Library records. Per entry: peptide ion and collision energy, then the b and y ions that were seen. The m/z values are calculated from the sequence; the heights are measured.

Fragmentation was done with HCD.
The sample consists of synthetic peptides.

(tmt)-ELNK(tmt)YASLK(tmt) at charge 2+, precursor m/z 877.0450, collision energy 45
359.213	100	b1
376.276	86	y1
472.297	43	b2
489.360	20	y2
576.392	28	y3
586.340	35	b3
647.429	22	y4
810.492	18	y5
943.598	34	b4
1106.661	15	b5
1177.698	13	b6
1264.730	9	b7

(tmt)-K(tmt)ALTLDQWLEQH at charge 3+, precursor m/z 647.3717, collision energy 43
156.077	70	y1
284.135	2	y2
294.218	5	b1^2+
329.736	9	b2^2+
386.278	15	b3^2+
413.178	2	y3
436.802	23	b4^2+
493.344	10	b5^2+
526.262	1	y4
550.858	100	b6^2+
587.428	7	b1
614.887	47	b7^2+
658.465	5	b2
707.927	2	b8^2+
771.549	4	b3
872.597	4	b4
985.681	2	b5
1100.708	11	b6
1228.767	6	b7

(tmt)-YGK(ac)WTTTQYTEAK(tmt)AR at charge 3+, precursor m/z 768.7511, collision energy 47
175.119	46	y1
246.156	10	y2
337.729	9	y4^2+
393.234	38	b1
402.250	2	y5^2+
403.724	4	b4^2+
450.255	39	b2
603.414	3	y3
620.361	100	b3
674.451	15	y4
803.494	5	y5
806.440	19	b4
904.541	6	y6
907.488	6	b5
1008.535	3	b6
1065.567	2	b14^2+
1067.605	6	y7
1109.583	2	b7
1195.663	3	y8
1296.711	3	y9
1397.759	2	y10

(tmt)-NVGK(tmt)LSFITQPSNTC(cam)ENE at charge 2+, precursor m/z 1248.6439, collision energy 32
262.103	3	y2
344.213	17	b1
443.282	14	b2
500.303	4	b3
551.177	12	y4
652.224	6	y5
709.942	26	b9^2+
766.267	4	y6
773.971	78	b10^2+
822.498	5	b11^2+
853.299	1	y7
857.561	22	b4
866.014	12	b12^2+
923.035	20	b13^2+
950.352	100	y8
970.645	23	b5
973.559	16	b14^2+
1053.575	7	b15^2+
1057.677	15	b6
1078.411	5	y9
1118.096	17	b16^2+
1175.117	14	b17^2+
1179.458	4	y10
1204.745	26	b7
1292.542	2	y11
1317.829	32	b8
1418.877	20	b9
1546.936	43	b10
1731.021	2	b12
1845.063	1	b13

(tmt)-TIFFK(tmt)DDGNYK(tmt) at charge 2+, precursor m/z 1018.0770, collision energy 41
331.218	100	b1
376.276	84	y1
444.302	67	b2
539.339	23	y2
591.370	63	b3
605.865	8	b6^2+
663.379	21	b7^2+
710.403	89	y4
738.439	22	b4
825.430	45	y5
940.457	15	y6
1095.697	11	b5
1210.724	32	b6
1325.751	25	b7

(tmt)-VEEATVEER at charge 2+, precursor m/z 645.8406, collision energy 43
175.119	100	y1
304.162	86	y2
329.239	27	b1
433.204	5	y3
458.281	19	b2
532.273	3	y4
587.324	23	b3
633.320	3	y5
658.361	24	b4
704.357	10	y6
759.409	25	b5
833.400	8	y7
858.477	6	b6
962.443	9	y8
987.520	6	b7

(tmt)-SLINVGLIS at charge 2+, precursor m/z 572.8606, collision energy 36
219.134	7	y2
317.202	2	b1
430.286	11	b2
543.370	14	b3
657.413	50	b4
756.482	13	b5
813.503	100	b6
926.587	29	b7

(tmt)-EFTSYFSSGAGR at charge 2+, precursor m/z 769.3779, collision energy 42
175.119	60	y1
232.140	11	y2
303.178	6	y3
359.213	100	b1
360.199	22	y4
447.231	14	y5
506.281	36	b2
534.263	14	y6
607.329	31	b3
681.331	13	y7
694.361	50	b4
844.395	8	y8
857.424	29	b5
931.427	11	y9
1004.493	7	b6
1032.474	8	y10
1179.543	12	y11
1363.637	5	b11

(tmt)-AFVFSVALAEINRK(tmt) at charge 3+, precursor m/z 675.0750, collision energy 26
266.692	7	y2^2+
301.207	93	b1
376.276	55	y1
380.256	93	y4^2+
444.777	10	y5^2+
448.276	43	b2
480.295	14	y6^2+
547.344	52	b3
572.356	17	y8^2+
621.890	21	y9^2+
646.420	12	y3
665.406	57	y10^2+
694.413	24	b4
738.940	83	y11^2+
759.504	10	y4
781.445	26	b5
788.475	52	y12^2+
824.475	31	b13^2+
862.009	100	y13^2+
880.513	24	b6
888.546	14	y5
951.550	29	b7
959.584	14	y6
1064.634	10	b8
1143.705	12	y8
1264.714	24	b10

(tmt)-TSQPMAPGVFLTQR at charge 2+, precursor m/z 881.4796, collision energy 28
331.218	25	b1
418.250	25	b2
546.308	100	b3
845.439	50	b6
917.520	25	y8

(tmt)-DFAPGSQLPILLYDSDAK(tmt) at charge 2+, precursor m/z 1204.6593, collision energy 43
345.197	100	b1
376.276	25	y1
447.313	70	y2
492.266	89	b2
562.340	7	y3
563.303	80	b3
649.372	29	y4
660.355	4	b4
717.377	7	b5
764.399	8	y5
804.409	13	b6
927.462	10	y6
932.468	22	b7
1040.546	7	y7
1045.552	11	b8
1153.630	5	y8
1255.688	1	b10
1363.767	8	y10
1476.851	1	y11

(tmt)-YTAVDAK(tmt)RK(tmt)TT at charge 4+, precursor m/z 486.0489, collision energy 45
120.066	4	y1
221.113	5	y2
367.740	2	y4^2+
388.261	91	y6^3+
393.234	66	b1
426.603	5	y7^3+
455.275	4	b8^3+
483.305	12	y9^3+
494.281	81	b2
516.987	6	y10^3+
565.318	100	b3
574.361	4	b9^3+
578.371	21	y3
581.887	11	y6^2+
604.358	8	b7^2+
639.401	4	y7^2+
664.387	21	b4
682.409	7	b8^2+
724.453	9	y9^2+
774.977	11	y10^2+
779.414	61	b5

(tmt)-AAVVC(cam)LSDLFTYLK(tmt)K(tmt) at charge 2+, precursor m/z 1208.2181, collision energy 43
301.207	45	b1
372.244	100	b2
376.276	29	y1
471.313	81	b3
570.381	40	b4
730.412	26	b5
733.534	25	y2
843.496	8	b6
846.618	13	y3
930.528	5	b7
1009.681	9	y4
1045.555	19	b8
1110.729	7	y5
1158.639	4	b9
1257.797	3	y6
1305.707	2	b10
1370.881	3	y7

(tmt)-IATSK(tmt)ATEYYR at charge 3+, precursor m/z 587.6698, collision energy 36
175.119	55	y1
338.182	5	y2
343.254	26	b1
414.291	11	b2
480.318	17	b5^2+
501.246	28	y3
515.339	7	b3
515.837	16	b6^2+
566.361	18	b7^2+
580.319	3	y7^2+
602.371	4	b4
623.835	8	y8^2+
630.288	3	y4
630.882	100	b8^2+
674.359	16	y9^2+
709.878	64	y10^2+
712.414	55	b9^2+
731.336	7	y5
793.945	32	b10^2+
1418.748	3	y10